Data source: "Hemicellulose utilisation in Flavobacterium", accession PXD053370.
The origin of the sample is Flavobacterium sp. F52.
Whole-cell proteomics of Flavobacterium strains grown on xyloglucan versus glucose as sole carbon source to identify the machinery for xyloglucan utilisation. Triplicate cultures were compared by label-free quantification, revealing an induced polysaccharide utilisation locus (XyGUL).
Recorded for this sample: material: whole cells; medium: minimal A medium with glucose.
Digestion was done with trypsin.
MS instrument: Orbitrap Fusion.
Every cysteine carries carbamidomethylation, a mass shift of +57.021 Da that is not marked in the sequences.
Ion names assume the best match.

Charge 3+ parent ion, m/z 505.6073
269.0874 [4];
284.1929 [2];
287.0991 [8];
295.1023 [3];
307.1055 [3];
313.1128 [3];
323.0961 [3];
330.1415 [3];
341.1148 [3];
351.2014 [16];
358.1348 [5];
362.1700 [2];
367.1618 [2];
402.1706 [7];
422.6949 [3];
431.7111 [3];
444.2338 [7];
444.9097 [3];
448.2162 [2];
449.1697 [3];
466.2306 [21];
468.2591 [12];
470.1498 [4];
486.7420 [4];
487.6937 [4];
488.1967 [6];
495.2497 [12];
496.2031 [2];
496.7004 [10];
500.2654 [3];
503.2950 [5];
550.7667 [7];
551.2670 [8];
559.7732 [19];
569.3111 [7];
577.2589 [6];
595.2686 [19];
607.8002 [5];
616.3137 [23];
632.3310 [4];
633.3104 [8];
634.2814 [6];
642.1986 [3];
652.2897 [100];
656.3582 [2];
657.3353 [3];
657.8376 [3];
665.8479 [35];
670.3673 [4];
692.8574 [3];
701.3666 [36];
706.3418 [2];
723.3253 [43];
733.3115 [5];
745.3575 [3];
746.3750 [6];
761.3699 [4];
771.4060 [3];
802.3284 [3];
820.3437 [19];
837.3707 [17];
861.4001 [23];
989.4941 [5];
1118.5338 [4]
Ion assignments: 284.1929 b3 | 422.6949 y7-NH3^2+ | 444.2338 y11^3+ | 486.7420 y8-NH3^2+ | 495.2497 y8^2+ | 503.2950 y4 | 550.7667 y9-H2O^2+ | 551.2670 y9-H2O^2+ isotope | 559.7732 y9^2+ | 607.8002 y10-NH3^2+ | 616.3137 y10^2+ | 632.3310 y5 | 657.3353 y11-NH3^2+ | 657.8376 y11-NH3^2+ isotope | 665.8479 y11^2+ | 692.8574 y12-NH3^2+ | 701.3666 y12^2+ | 746.3750 y6 | 861.4001 y7 | 989.4941 y8 | 1118.5338 y9
Proposed peptide: IAVIEKDNEEAKR
Confidence: 0.99
Modifications: none; Formula: C64H111N19O23; Theoretical neutral mass: 1513.8100 Da; Mass error: -6.6 ppm; Share of listed intensity explained: 36%; Bonds covered: 9 of 12; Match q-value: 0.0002; Measured neutral mass: 1513.800 Da; Stretches of unproven order: E10-R13